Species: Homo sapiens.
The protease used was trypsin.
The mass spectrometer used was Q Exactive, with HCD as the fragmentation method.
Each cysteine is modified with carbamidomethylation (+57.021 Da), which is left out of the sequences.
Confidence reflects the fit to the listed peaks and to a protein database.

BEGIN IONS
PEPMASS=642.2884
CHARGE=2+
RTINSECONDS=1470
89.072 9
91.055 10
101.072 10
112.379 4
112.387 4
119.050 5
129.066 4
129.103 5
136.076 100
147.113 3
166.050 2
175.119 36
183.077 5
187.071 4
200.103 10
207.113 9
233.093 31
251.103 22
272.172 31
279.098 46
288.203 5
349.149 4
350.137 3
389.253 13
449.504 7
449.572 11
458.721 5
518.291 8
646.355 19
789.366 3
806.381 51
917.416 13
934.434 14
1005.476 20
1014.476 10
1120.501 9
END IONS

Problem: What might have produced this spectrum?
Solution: YN(deam)AQCQETIR
Estimated probability: 0.99
Next best: nothing close

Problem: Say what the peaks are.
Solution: 101.072 imm Q | 136.076 imm Y | 175.119 y1 | 187.071 internal-N(deam)A | 200.103 internal-AQ | 251.103 a2 | 279.098 b2 | 288.203 y2 | 350.137 b3 | 389.253 y3 | 458.721 y7-H2O^2 | 518.291 y4 | 646.355 y5 | 789.366 y6-NH3 | 806.381 y6 | 917.416 y7-NH3 | 934.434 y7 | 1005.476 y8 | 1120.501 y9

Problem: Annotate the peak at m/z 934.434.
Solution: m/z 934.434 is assigned as y7, that is, the last 7 residues (QCQETIR), charge 1+.

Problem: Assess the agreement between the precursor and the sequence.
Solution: theoretical_mz=642.2879; error=+0.8 ppm.

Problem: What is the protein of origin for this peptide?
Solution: Midkine (MDK, P21741), residues 112 to 121.

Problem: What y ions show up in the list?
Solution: y1, y2, y3, y4, y5, y6, y7, y8 and y9.